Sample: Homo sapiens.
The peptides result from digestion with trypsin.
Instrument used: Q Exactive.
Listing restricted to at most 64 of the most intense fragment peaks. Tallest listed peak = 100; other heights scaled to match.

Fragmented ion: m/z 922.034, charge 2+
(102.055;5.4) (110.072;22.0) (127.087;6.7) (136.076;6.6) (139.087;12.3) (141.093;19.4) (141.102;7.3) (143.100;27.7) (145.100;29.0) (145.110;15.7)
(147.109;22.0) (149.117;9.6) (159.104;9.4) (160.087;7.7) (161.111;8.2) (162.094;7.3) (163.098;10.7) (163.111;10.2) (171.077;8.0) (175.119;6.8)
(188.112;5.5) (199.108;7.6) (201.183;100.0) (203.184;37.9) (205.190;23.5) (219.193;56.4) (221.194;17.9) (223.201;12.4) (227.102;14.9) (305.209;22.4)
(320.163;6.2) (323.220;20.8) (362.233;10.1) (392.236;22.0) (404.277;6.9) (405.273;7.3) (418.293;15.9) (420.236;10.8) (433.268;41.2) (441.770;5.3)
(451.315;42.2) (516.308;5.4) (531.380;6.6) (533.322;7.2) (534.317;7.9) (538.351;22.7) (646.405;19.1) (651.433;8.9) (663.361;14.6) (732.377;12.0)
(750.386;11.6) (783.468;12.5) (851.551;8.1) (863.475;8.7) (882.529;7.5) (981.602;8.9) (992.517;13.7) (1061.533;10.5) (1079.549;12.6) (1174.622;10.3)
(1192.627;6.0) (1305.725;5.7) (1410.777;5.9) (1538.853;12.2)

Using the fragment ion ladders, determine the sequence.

With m/z 922.034 and charge 2+, the precursor has a neutral mass of 1842.053 Da.

y series | from C-terminus | start H2O + H+ (19.018):
y1 451.315: +432.297 = K(+304.21)
y2 538.351: +87.036 = S
y3 651.433: +113.082 = L/I
y5 851.551: +200.118 = a gap that fits L/I + S, or T + V (order open)
Remaining mass between the last y ion and MH+: 991.51 = an open gap

Start at 1.007 (a proton) and follow the b series from the N-terminus:
b1 433.268: +432.261 = Q with the terminal +304.21
b2 534.317: +101.049 = T
b3 663.361: +129.044 = E
b4 750.386: +87.025 = S
b5 863.475: +113.089 = L/I
b6 992.517: +129.042 = E
b7 1079.549: +87.032 = S
b8 1192.627: +113.078 = L/I
b9 1305.725: +113.098 = L/I
Gap from the last b ion to MH+ - H2O: 519.33 = a gap that fits K(+304.21) + S (order open)

So the match is (+304.21)-QTESLESLLSK(+304.21), and its mass works out to 1842.056 Da. The masses do not tell L from I, so that choice is not read from the ladders.

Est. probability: 0.99
What each peak is: imm. E = 102.055; a1 = 405.273; b1 = 433.268; y1 = 451.315; b2-H2O = 516.308; b2 = 534.317; y2 = 538.351; y3 = 651.433; b3 = 663.361; b4-H2O = 732.377; b4 = 750.386; y5 = 851.551; b5 = 863.475; b6 = 992.517; b7-H2O = 1061.533; b7 = 1079.549; b8-H2O = 1174.622; b8 = 1192.627; b9 = 1305.725; y10 = 1410.777